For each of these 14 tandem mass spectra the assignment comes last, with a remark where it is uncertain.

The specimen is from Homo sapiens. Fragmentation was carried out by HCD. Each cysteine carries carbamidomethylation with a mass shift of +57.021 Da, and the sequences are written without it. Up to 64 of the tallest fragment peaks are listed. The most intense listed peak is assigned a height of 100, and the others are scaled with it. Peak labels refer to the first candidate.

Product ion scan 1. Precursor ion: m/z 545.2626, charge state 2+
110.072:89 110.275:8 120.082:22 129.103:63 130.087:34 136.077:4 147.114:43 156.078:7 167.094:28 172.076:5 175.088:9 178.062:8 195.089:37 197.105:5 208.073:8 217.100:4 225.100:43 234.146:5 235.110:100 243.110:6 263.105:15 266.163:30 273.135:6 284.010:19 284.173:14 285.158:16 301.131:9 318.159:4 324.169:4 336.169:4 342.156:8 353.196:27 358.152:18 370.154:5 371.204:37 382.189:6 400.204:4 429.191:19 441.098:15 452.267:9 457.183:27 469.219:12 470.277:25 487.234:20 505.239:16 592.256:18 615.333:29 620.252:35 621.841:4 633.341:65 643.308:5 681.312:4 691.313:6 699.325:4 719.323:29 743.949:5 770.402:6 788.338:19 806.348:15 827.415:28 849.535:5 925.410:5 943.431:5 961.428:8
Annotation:
147.114 → y(1)
284.173 → y(2)
371.204 → y(3)
470.277 → y(4)
633.341 → y(5)
770.402 → y(6)
827.415 → y(7)
263.105 → b(2)
457.183 → b(4)
620.252 → b(5)
719.323 → b(6)
806.348 → b(7)
129.103 → y(1)-H2O
130.087 → y(1)-NH3
266.163 → y(2)-H2O
353.196 → y(3)-H2O
452.267 → y(4)-H2O
615.333 → y(5)-H2O
788.338 → b(7)-H2O
925.410 → b(8)-H2O
235.110 → a(2)
429.191 → a(4)
592.256 → a(5)
167.094 → GH-CO internal
195.089 → GH internal
197.105 → SH-CO internal
225.100 → SH internal
273.135 → HY-CO internal
301.131 → HY internal
324.169 → VSH internal
342.156 → FGH internal
358.152 → GHY internal
487.234 → HYVS internal
110.072 → H immonium
120.082 → F immonium
136.077 → Y immonium
Best match: DFGHYVSHK
How sure: almost certain
Elemental formula: C50H68N14O14
Mass error: +6.1 ppm

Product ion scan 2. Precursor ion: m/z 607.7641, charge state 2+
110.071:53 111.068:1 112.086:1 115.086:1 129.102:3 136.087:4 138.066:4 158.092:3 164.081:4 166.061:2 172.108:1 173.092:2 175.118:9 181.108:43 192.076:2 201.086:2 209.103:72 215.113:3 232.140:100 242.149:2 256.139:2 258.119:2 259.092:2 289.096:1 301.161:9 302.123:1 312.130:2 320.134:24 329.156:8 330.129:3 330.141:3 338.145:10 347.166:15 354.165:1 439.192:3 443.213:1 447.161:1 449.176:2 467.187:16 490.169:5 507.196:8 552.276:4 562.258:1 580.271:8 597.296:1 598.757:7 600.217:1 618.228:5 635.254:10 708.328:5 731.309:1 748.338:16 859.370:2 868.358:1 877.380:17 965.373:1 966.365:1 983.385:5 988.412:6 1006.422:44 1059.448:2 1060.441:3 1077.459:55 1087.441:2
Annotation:
175.118 → y(1)
232.140 → y(2)
347.166 → y(3)
507.196 → y(4)
635.254 → y(5)
748.338 → y(6)
877.380 → y(7)
439.192 → y(7)++
1006.422 → y(8)
1077.459 → y(9)
209.103 → b(2)
338.145 → b(3)
467.187 → b(4)
580.271 → b(5)
708.328 → b(6)
868.358 → b(7)
983.385 → b(8)
158.092 → y(1)-NH3
215.113 → y(2)-NH3
329.156 → y(3)-H2O
330.141 → y(3)-NH3
490.169 → y(4)-NH3
618.228 → y(5)-NH3
731.309 → y(6)-NH3
859.370 → y(7)-H2O
988.412 → y(8)-H2O
1059.448 → y(9)-H2O
1060.441 → y(9)-NH3
320.134 → b(3)-H2O
449.176 → b(4)-H2O
562.258 → b(5)-H2O
965.373 → b(8)-H2O
966.365 → b(8)-NH3
181.108 → a(2)
552.276 → a(5)
598.757 → precursor-H2O++
173.092 → AE-CO internal
201.086 → AE internal
242.149 → IQ internal
259.092 → EE internal
289.096 → QC internal
330.129 → AEE internal
443.213 → AEEI internal
110.071 → H immonium
112.086 → R-NH3 immonium
Best match: HAEEIQCN[+0.9840]GR
How sure: almost certain
Elemental formula: C47H75N17O19S
Mass error: -0.8 ppm

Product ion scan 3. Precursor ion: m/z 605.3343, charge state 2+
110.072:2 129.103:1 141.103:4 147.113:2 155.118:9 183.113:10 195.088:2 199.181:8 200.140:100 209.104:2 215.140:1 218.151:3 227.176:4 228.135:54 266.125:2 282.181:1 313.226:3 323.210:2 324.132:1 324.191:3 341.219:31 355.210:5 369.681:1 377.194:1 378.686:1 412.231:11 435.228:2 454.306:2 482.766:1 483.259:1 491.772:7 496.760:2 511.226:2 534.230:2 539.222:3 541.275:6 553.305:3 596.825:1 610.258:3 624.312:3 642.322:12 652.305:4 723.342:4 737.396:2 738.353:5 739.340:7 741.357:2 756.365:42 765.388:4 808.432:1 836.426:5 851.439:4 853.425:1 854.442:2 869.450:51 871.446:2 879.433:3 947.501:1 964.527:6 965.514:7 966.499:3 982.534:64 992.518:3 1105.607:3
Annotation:
147.113 → y(1)
218.151 → y(2)
355.210 → y(3)
412.231 → y(4)
541.275 → y(5)
642.322 → y(6)
756.365 → y(7)
378.686 → y(7)++
869.450 → y(8)
435.228 → y(8)++
982.534 → y(9)
491.772 → y(9)++
228.135 → b(2)
341.219 → b(3)
454.306 → b(4)
992.518 → b(9)
496.760 → b(9)++
129.103 → y(1)-H2O
624.312 → y(6)-H2O
738.353 → y(7)-H2O
739.340 → y(7)-NH3
369.681 → y(7)-H2O++
851.439 → y(8)-H2O
964.527 → y(9)-H2O
965.514 → y(9)-NH3
482.766 → y(9)-H2O++
483.259 → y(9)-NH3++
323.210 → b(3)-H2O
324.191 → b(3)-NH3
200.140 → a(2)
313.226 → a(3)
596.825 → precursor-NH3++
195.088 → GH internal
199.181 → IL-CO internal
209.104 → HA internal
227.176 → IL internal
266.125 → GHA internal
324.132 → EGH internal
110.072 → H immonium
Best match: NILLNTEGHAK
How sure: almost certain
Elemental formula: C52H88N16O17
Mass error: +2.2 ppm

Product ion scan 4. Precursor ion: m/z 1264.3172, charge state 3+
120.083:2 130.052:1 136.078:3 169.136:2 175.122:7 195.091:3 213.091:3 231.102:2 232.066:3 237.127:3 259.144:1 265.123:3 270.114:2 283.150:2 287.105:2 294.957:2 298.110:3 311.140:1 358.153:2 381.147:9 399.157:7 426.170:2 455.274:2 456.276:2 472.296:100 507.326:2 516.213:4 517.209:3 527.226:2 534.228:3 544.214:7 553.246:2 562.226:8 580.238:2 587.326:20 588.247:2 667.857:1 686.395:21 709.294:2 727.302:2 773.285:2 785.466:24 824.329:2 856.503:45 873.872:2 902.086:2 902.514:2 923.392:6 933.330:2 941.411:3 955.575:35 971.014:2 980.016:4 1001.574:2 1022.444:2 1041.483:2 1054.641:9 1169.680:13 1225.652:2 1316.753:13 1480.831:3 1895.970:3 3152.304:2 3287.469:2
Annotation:
175.122 → y(1)
472.296 → y(4)
587.326 → y(5)
686.395 → y(6)
785.466 → y(7)
856.503 → y(8)
955.575 → y(9)
1054.641 → y(10)
1169.680 → y(11)
1316.753 → y(12)
1895.970 → y(17)
709.294 → b(5)
259.144 → y(2)-NH3
455.274 → y(4)-NH3
213.091 → DP internal
231.102 → ET internal
237.127 → TY-CO internal
265.123 → TY internal
426.170 → YFD internal
527.226 → TYFD internal
120.083 → F immonium
136.078 → Y immonium
Best match: [+42.0106]-QFFEDRHSAIKLRPKEGETYFDVVAVVDPVTR
How sure: highly likely
Elemental formula: C172H264N46O51
Mass error: -4.8 ppm

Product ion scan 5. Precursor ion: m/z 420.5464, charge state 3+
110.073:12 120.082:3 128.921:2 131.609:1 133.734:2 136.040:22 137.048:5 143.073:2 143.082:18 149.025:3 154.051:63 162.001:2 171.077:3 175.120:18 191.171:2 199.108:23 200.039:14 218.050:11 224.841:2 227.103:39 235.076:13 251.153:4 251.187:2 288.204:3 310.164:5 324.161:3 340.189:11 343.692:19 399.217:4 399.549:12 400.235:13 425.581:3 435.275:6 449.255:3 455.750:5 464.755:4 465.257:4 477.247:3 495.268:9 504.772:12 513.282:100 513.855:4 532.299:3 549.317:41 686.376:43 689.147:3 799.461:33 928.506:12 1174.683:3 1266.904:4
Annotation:
175.120 → y(1)
288.204 → y(2)
435.275 → y(3)
549.317 → y(4)
686.376 → y(5)
343.692 → y(5)++
799.461 → y(6)
400.235 → y(6)++
928.506 → y(7)
464.755 → y(7)++
513.282 → y(8)++
235.076 → b(2)
455.750 → y(7)-H2O++
504.772 → y(8)-NH3++
171.077 → b(2)-CH4SO
399.217 → precursor-CH4SO+++
199.108 → PE-CO internal
227.103 → PE internal
251.153 → LH internal
340.189 → PEL internal
477.247 → PELH internal
110.073 → H immonium
120.082 → F immonium
465.257 → y(7)++ isotope
Best match: SM[+15.9949]PELHNFLR
How sure: almost certain
Elemental formula: C55H86N16O16S
Mass error: +3.6 ppm

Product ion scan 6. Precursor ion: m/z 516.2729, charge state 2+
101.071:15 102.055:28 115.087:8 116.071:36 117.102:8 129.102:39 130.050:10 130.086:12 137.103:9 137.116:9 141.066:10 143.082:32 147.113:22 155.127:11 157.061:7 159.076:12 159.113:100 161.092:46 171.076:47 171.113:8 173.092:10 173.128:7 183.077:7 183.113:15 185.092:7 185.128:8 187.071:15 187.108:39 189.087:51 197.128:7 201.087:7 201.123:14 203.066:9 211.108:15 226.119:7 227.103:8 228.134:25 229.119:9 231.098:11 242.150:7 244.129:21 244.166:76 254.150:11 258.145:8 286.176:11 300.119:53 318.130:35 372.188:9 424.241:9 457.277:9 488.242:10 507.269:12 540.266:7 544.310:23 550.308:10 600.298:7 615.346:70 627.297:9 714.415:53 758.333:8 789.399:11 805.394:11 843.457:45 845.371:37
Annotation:
147.113 → y(1)
244.166 → y(2)
457.277 → y(4)
544.310 → y(5)
615.346 → y(6)
714.415 → y(7)
843.457 → y(8)
189.087 → b(2)
318.130 → b(3)
129.102 → y(1)-H2O
130.086 → y(1)-NH3
171.076 → b(2)-H2O
300.119 → b(3)-H2O
161.092 → a(2)
507.269 → precursor-H2O++
141.066 → AS-H2O internal
159.076 → AS internal
171.113 → VA internal
197.128 → VP internal
201.123 → EV-CO internal
211.108 → EV-H2O internal
229.119 → EV internal
231.098 → TE internal
258.145 → VAS internal
372.188 → VASN internal
102.055 → E immonium
Best match: STEVASNVPK
How sure: almost certain
Elemental formula: C43H74N12O17
Mass error: +1.7 ppm

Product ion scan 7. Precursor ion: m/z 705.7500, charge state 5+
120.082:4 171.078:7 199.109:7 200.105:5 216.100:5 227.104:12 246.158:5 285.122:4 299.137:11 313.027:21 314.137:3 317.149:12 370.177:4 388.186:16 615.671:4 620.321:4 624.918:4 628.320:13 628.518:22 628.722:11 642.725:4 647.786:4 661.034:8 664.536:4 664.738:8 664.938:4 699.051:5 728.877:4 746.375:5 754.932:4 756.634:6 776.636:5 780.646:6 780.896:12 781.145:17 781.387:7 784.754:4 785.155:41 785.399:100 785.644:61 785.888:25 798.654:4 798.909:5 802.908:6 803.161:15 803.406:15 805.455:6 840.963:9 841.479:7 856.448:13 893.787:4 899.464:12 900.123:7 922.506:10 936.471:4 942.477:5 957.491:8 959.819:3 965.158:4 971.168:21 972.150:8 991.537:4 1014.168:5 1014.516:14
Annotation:
246.158 → y(2)
754.932 → y(13)++
805.455 → y(14)++
922.506 → y(16)++
661.034 → y(17)+++
784.754 → y(20)+++
856.448 → y(22)+++
899.464 → y(23)+++
971.168 → y(25)+++
1014.168 → y(26)+++
317.149 → b(3)
388.186 → b(4)
171.078 → b(2)-H2O
299.137 → b(3)-H2O
370.177 → b(4)-H2O
314.137 → PES internal
120.082 → F immonium
Best match: STQAPESQESQEELHYATLNFPGVRPRPEAR
How sure: highly likely
Elemental formula: C151H234N46O52
Mass error: +1.6 ppm

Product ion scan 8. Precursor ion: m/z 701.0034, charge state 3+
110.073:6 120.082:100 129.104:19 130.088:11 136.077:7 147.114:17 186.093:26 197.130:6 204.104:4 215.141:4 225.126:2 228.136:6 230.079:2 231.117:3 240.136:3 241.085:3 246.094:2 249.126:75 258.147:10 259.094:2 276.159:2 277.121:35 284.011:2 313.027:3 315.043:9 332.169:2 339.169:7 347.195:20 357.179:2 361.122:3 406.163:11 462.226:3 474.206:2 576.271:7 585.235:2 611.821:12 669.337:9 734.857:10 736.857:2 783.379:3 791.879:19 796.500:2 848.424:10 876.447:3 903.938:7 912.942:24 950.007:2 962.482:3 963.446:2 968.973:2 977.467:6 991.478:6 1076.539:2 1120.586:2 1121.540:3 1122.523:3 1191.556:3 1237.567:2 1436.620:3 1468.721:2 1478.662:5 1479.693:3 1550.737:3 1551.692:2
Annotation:
962.482 → y(8)
611.821 → y(10)++
669.337 → y(11)++
1468.721 → y(12)
734.857 → y(12)++
791.879 → y(13)++
848.424 → y(14)++
912.942 → y(15)++
977.467 → y(16)++
277.121 → b(2)
406.163 → b(3)
783.379 → y(13)-NH3++
903.938 → y(15)-H2O++
968.973 → b(16)-H2O++
249.126 → a(2)
120.082 → F immonium
Best match: FEELNMDLFRSTM[+15.9949]KPVQ
How sure: highly likely
Elemental formula: C92H145N23O29S2
Mass error: -6.5 ppm

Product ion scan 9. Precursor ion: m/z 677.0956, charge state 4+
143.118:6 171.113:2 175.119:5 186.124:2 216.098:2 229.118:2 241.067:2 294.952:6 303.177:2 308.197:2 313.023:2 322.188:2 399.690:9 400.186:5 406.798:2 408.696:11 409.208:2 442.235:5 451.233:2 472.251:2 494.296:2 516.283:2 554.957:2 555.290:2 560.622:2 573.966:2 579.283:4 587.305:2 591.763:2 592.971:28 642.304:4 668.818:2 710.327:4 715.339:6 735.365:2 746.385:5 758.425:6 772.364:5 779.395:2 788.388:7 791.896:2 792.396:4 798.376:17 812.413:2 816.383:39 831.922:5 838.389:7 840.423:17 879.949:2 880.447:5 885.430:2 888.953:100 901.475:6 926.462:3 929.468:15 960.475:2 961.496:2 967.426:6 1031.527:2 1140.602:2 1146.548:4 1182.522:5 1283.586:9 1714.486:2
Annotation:
516.283 → y(9)++
735.365 → y(13)++
840.423 → y(15)++
560.622 → y(15)+++
888.953 → y(16)++
592.971 → y(16)+++
472.251 → b(4)
715.339 → b(6)
816.383 → b(7)
408.696 → b(7)++
929.468 → b(8)
831.922 → y(15)-NH3++
879.949 → y(16)-H2O++
880.447 → y(16)-NH3++
798.376 → b(7)-H2O
399.690 → b(7)-H2O++
400.186 → b(7)-NH3++
788.388 → a(7)
901.475 → a(8)
216.098 → NT internal
229.118 → LD internal
308.197 → IPP internal
494.296 → PPLSV internal
Best match: SRLDENTIPPLSVHDASDKN[+0.9840]VQRL
How sure: about even
Close rivals: SRLDENTIPPLSVHDASDKNVQ[+0.9840]RL (less likely)
Same sequence; the site is what is uncertain.

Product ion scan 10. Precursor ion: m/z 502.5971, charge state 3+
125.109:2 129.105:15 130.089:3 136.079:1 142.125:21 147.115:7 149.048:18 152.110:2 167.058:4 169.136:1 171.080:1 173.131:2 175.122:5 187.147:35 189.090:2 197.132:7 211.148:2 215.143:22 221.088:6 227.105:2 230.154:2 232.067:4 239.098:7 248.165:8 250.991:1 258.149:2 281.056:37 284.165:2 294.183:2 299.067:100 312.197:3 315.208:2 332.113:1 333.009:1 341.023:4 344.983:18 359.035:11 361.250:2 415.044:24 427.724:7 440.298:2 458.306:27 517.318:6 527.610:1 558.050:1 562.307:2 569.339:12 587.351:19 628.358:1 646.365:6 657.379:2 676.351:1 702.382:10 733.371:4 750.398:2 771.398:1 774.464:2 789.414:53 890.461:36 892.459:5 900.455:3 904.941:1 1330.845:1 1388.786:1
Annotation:
147.115 → y(1)
248.165 → y(2)
361.250 → y(3)
458.306 → y(4)
587.351 → y(5)
702.382 → y(6)
789.414 → y(7)
890.461 → y(8)
129.105 → y(1)-H2O
130.089 → y(1)-NH3
230.154 → y(2)-H2O
440.298 → y(4)-H2O
569.339 → y(5)-H2O
771.398 → y(7)-H2O
312.197 → PLT internal
332.113 → SDE internal
Best match: [+43.0058]-M[+15.9949]IAKITSDEPLTK
How sure: almost certain
Elemental formula: C64H112N16O23S
Mass error: -7.4 ppm

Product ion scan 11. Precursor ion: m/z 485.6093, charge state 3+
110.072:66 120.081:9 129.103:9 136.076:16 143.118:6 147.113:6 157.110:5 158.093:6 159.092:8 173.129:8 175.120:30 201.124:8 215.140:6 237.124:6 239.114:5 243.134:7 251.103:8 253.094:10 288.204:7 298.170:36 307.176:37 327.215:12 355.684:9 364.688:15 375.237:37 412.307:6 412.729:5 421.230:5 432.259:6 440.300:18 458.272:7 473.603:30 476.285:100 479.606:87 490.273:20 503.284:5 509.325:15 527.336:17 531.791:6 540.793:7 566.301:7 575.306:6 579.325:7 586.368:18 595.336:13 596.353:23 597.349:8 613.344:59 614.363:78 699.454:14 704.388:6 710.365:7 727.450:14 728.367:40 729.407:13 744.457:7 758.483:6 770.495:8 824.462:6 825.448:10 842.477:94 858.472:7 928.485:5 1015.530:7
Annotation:
175.120 → y(1)
288.204 → y(2)
375.237 → y(3)
476.285 → y(4)
613.344 → y(5)
307.176 → y(5)++
728.367 → y(6)
364.688 → y(6)++
421.230 → y(7)++
928.485 → y(8)
1015.530 → y(9)
327.215 → b(3)
440.300 → b(4)
527.336 → b(5)
614.363 → b(6)
727.450 → b(7)
842.477 → b(8)
490.273 → b(9)++
540.793 → b(10)++
157.110 → y(1)-H2O
158.093 → y(1)-NH3
458.272 → y(4)-H2O
595.336 → y(5)-H2O
298.170 → y(5)-H2O++
710.365 → y(6)-H2O
355.684 → y(6)-H2O++
509.325 → b(5)-H2O
596.353 → b(6)-H2O
824.462 → b(8)-H2O
825.448 → b(8)-NH3
531.791 → b(10)-H2O++
575.306 → b(11)-H2O++
412.307 → a(4)
586.368 → a(6)
699.454 → a(7)
479.606 → precursor-H2O+++
173.129 → LS-CO internal
201.124 → LS internal
239.114 → HT internal
253.094 → DH internal
110.072 → H immonium
Best match: RGLLSSLDHTSIR
How sure: almost certain
Elemental formula: C61H107N21O20
Mass error: +4.1 ppm

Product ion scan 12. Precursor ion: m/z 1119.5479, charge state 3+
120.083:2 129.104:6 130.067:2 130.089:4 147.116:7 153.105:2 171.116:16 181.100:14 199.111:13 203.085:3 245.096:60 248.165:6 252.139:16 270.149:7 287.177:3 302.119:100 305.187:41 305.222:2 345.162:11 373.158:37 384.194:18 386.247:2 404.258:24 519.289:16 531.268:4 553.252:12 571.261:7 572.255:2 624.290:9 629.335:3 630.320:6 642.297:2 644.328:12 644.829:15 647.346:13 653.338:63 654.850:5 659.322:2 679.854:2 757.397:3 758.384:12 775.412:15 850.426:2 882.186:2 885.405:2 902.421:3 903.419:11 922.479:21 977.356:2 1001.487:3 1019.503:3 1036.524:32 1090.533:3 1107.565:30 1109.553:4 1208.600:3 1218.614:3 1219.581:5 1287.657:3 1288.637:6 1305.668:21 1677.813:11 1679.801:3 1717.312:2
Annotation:
147.116 → y(1)
248.165 → y(2)
305.187 → y(3)
404.258 → y(4)
519.289 → y(5)
647.346 → y(6)
775.412 → y(7)
922.479 → y(8)
1036.524 → y(9)
1107.565 → y(10)
1305.668 → y(12)
653.338 → y(12)++
129.104 → y(1)-H2O
130.089 → y(1)-NH3
287.177 → y(3)-H2O
386.247 → y(4)-H2O
629.335 → y(6)-H2O
630.320 → y(6)-NH3
757.397 → y(7)-H2O
758.384 → y(7)-NH3
1019.503 → y(9)-NH3
1090.533 → y(10)-NH3
1287.657 → y(12)-H2O
1288.637 → y(12)-NH3
644.328 → y(12)-H2O++
644.829 → y(12)-NH3++
679.854 → y(13)-H2O++
1677.813 → y(16)-NH3
252.139 → APT-H2O internal
270.149 → APT internal
384.194 → PTAN internal
531.268 → PTANF internal
659.322 → PTANFQ internal
120.083 → F immonium
Best match: [+43.0058]-QLGREIDDHDAVLRFNGAPTANFQQDVGTK picked at isotope +1
How sure: more likely than not
Close rivals: [+43.0058]-QLGREIDDHDAVLRFN[+0.9840]GAPTANFQQDVGTK (less likely)

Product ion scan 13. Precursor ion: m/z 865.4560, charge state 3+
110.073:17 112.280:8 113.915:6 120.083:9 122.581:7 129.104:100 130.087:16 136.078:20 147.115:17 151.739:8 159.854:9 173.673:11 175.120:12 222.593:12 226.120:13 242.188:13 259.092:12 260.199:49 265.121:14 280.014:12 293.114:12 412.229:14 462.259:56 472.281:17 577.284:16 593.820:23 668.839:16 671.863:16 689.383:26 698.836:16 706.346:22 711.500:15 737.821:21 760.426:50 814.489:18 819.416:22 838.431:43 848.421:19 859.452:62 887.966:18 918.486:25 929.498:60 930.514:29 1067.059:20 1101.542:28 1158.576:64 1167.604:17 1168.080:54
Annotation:
147.115 → y(1)
260.199 → y(2)
462.259 → y(4)
577.284 → y(5)
819.416 → y(7)
918.486 → y(8)
1067.059 → b(18)++
1168.080 → b(20)++
129.104 → y(1)-H2O
130.087 → y(1)-NH3
242.188 → y(2)-H2O
859.452 → precursor-H2O+++
120.083 → F immonium
Best match: NMDLFRSTMKPVQKVLEDSDLK
How sure: highly likely
Elemental formula: C112H188N30O36S2
Mass error: +8.4 ppm

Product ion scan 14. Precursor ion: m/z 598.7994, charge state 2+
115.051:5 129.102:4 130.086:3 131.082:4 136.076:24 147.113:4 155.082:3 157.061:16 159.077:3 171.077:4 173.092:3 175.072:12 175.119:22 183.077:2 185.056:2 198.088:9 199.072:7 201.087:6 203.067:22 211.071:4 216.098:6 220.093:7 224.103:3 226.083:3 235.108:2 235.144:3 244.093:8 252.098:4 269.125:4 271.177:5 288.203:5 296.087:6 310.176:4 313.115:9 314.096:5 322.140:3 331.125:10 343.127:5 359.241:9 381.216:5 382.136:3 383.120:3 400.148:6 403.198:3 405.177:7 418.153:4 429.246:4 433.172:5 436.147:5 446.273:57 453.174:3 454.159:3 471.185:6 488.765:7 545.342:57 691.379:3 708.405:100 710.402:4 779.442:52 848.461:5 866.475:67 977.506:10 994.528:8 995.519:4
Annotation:
175.119 → y(1)
288.203 → y(2)
359.241 → y(3)
446.273 → y(4)
545.342 → y(5)
708.405 → y(6)
779.442 → y(7)
866.475 → y(8)
994.528 → y(9)
203.067 → b(2)
331.125 → b(3)
418.153 → b(4)
271.177 → y(2)-NH3
429.246 → y(4)-NH3
691.379 → y(6)-NH3
381.216 → y(7)-H2O++
848.461 → y(8)-H2O
977.506 → y(9)-NH3
488.765 → y(9)-H2O++
185.056 → b(2)-H2O
313.115 → b(3)-H2O
314.096 → b(3)-NH3
400.148 → b(4)-H2O
471.185 → b(5)-H2O
175.072 → a(2)
131.082 → SA-CO internal
159.077 → SA internal
198.088 → QS-H2O internal
216.098 → QS internal
235.108 → AY internal
244.093 → DQ internal
322.140 → SAY internal
136.076 → Y immonium
Best match: SDQSAYVSAIR
How sure: almost certain
Elemental formula: C50H81N15O19
Mass error: +0.8 ppm